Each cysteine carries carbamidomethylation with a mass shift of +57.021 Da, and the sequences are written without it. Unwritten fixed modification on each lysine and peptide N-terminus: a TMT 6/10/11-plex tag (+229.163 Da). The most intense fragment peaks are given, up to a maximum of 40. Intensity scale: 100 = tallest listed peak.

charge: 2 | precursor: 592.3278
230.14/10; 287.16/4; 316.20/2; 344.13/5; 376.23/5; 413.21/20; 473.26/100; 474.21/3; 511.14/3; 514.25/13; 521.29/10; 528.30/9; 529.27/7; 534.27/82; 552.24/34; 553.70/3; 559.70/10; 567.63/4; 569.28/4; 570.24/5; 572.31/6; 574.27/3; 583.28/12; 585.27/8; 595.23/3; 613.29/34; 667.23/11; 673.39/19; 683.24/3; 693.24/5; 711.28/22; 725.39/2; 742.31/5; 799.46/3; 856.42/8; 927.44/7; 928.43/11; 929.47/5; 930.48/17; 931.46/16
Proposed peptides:
* GGS(ph)TVPK (0.99)
PTMs: phosphorylation on S3
Calculated mass: 1182.6415 Da
Precursor error: -0.4 ppm
Intensity explained: 50%
Taxon: Homo sapiens
Measured neutral mass: 1182.641 Da
Marked peaks:
ion	m/z
b1	287.16
a2	316.20
b2	344.13
y1	376.23
b3-H3PO4	413.21
y2	473.26
y2+i	474.21
b3	511.14
b4-H3PO4	514.25
y3	572.31
precursor-H2O²⁺	583.28
b4-NH3	595.23
b5-H3PO4	613.29
y4	673.39
a5	683.24
b5-H2O	693.24
b5	711.28
y5-H3PO4	742.31
y6-H3PO4	799.46

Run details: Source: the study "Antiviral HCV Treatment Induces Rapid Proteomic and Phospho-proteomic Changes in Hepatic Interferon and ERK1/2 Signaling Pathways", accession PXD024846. The material is from Homo sapiens. Conditions of this sample: material: liver biopsy; clinical group: chronic hepatitis C virus infection; treatment: before and after direct-acting antiviral therapy mixed in TMT plex. The measurements were made on Orbitrap Fusion. Expect fragment mass errors of up to 0.5 m/z.